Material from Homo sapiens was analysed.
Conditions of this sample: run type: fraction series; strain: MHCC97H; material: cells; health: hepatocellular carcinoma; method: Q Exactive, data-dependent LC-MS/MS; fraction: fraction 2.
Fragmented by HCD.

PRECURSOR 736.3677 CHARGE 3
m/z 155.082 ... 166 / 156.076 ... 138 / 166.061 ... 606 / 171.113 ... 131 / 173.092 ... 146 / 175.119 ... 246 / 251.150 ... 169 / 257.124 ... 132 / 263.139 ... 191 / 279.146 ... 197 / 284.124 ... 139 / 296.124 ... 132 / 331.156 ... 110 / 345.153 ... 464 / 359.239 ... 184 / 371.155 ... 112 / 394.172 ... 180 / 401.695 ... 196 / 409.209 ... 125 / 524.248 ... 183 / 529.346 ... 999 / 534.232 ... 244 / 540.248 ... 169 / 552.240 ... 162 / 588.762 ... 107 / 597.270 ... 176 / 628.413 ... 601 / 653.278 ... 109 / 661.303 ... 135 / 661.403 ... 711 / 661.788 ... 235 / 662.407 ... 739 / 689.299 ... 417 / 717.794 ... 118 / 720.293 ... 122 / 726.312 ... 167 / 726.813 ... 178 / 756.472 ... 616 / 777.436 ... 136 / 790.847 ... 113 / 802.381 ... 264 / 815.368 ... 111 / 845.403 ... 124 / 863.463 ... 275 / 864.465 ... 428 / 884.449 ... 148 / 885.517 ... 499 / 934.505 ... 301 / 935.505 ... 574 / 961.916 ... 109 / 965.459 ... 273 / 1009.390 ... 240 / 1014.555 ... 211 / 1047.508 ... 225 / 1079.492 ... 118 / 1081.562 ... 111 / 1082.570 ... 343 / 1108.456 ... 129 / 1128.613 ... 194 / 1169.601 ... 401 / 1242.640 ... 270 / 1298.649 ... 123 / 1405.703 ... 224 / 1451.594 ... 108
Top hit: [Acetyl]-HIDSAHVYNNEEQVGLAIR
Certainty: 99%
PTMs: acetylation on the N-terminus
Chemical formula: C95H147N29O32
Calculated mass: 2206.0767 Da
Precursor error: +2.1 ppm
From protein: Aldo-keto reductase family 1 member C2 (AKR1C2, P52895)
Protein's organism: Homo sapiens
Observed mass: 2206.081 Da
Explained peaks:
175.119 y1
359.239 y3
529.346 y5
628.413 y6
756.472 y7
885.517 y8
1014.555 y9
1242.640 y11
1405.703 y12
802.381 b7
401.695 b7++
1079.492 b9
540.248 b9++
597.270 b10++
661.788 b11++
726.312 b12++
588.762 b10-NH3++
653.278 b11-NH3++
717.794 b12-NH3++
726.813 b12++ isotope